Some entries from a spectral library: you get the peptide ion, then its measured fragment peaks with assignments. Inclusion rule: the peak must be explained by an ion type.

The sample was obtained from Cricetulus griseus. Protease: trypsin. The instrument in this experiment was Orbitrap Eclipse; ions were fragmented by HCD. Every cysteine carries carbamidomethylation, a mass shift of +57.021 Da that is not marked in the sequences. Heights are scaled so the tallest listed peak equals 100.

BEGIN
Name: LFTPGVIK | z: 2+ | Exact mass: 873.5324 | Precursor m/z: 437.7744
120.081 | 100.0 [immonium F]
129.102 | 18.3 [y1-H2O+]
130.086 | 9.5 [y1-NH3+]
147.112 | 19.6 [y1+]
221.129 | 4.1 [FT-CO internal]
233.165 | 89.8 [a2+]
249.123 | 4.4 [FT internal]
254.149 | 18.2 [PGV internal]
256.131 | 4.2 [TPG internal]
257.173 | 7.6 [y5++]
260.196 | 17.4 [y2+]
261.159 | 33.9 [b2+]
298.692 | 7.9 [y6-H2O++]
307.695 | 3.7 [y6++]
355.196 | 16.3 [TPGV internal]
362.208 | 4.2 [b3+]
367.233 | 9.3 [PGVI internal]
372.227 | 10.5 [y7-H2O++]
416.287 | 10.0 [y4+]
513.339 | 65.4 [y5+]
596.375 | 9.3 [y6-H2O+]
597.341 | 6.2 [b6-H2O+]
614.385 | 76.9 [y6+]
743.444 | 12.7 [y7-H2O+]
761.455 | 26.0 [y7+]
END
Estimated probability: 0.99

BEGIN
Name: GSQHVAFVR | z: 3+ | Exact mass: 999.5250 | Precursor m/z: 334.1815
110.071 | 40.8 [immonium H]
117.066 | 35.3 [a2+]
120.080 | 46.7 [immonium F]
145.061 | 19.3 [b2+]
175.119 | 44.5 [y1+]
211.132 | 7.1 [y3++]
237.135 | 11.8 [HV internal]
246.126 | 5.9 [b5-H2O++]
257.161 | 7.2 [y2-NH3+]
274.187 | 32.3 [y2+]
315.173 | 8.5 [y8+++]
328.180 | 10.0 [precursor-H2O+++]
353.157 | 10.7 [SQH internal]
364.173 | 7.9 [b7++]
364.714 | 43.2 [y6++]
392.169 | 10.5 [b4-H2O+]
410.175 | 5.6 [b4+]
420.233 | 72.9 [y7-NH3++]
421.254 | 83.5 [y3+]
472.261 | 7.5 [y8++]
492.292 | 100.0 [y4+]
591.360 | 69.9 [y5+]
728.415 | 10.0 [y6+]
END
Estimated probability: 0.99

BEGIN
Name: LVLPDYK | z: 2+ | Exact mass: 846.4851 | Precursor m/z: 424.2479
129.102 | 12.9 [y1-H2O+]
130.086 | 5.2 [y1-NH3+]
136.076 | 4.5 [immonium Y]
147.112 | 13.4 [y1+]
183.149 | 2.1 [LP-CO internal]
185.164 | 100.0 [a2+]
211.142 | 1.8 [LP internal]
213.088 | 8.5 [PD internal]
213.159 | 47.7 [b2+]
261.631 | 3.1 [y4++]
292.166 | 2.8 [y2-H2O+]
310.176 | 38.2 [y2+]
326.170 | 5.7 [LPD internal]
326.245 | 2.7 [b3+]
376.148 | 7.7 [PDY internal]
407.191 | 2.4 [y3-H2O+]
489.236 | 4.1 [LPDY internal]
504.245 | 3.6 [y4-H2O+]
522.254 | 52.5 [y4+]
617.330 | 7.0 [y5-H2O+]
635.335 | 59.8 [y5+]
734.405 | 12.3 [y6+]
END
Estimated probability: 0.99

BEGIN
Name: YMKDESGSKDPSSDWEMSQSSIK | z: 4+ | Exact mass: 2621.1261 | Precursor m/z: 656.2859
185.091 | 5.9 [PS internal]
216.097 | 9.9 [SQ internal]
260.195 | 4.7 [y2+]
267.116 | 20.1 [a2+]
295.108 | 6.9 [b2+]
316.127 | 4.2 [WE internal]
347.226 | 7.7 [y3+]
387.150 | 14.6 [DPSS internal]
390.697 | 6.4 [y7++]
434.261 | 18.6 [y4+]
538.228 | 5.5 [b4+]
545.292 | 6.1 [y5-NH3+]
562.323 | 14.9 [y5+]
571.241 | 9.4 [b10++]
649.351 | 79.8 [y6+]
654.278 | 4.0 [b12-H2O++]
663.278 | 6.5 [b12++]
667.271 | 6.2 [b5+]
706.796 | 6.4 [b13++]
755.294 | 10.6 [b14-H2O++]
755.806 | 7.0 [b14-NH3++]
764.315 | 91.7 [b14++]
780.389 | 100.0 [y7+]
848.350 | 7.5 [b15-H2O++]
848.847 | 8.6 [b15-NH3++]
857.352 | 36.8 [b15++]
891.423 | 10.9 [y8-H2O+]
909.430 | 41.2 [y8+]
912.858 | 3.9 [b16-H2O++]
921.875 | 20.8 [b16++]
1095.495 | 5.4 [y9+]
1141.470 | 15.0 [b10+]
END
Estimated probability: 0.99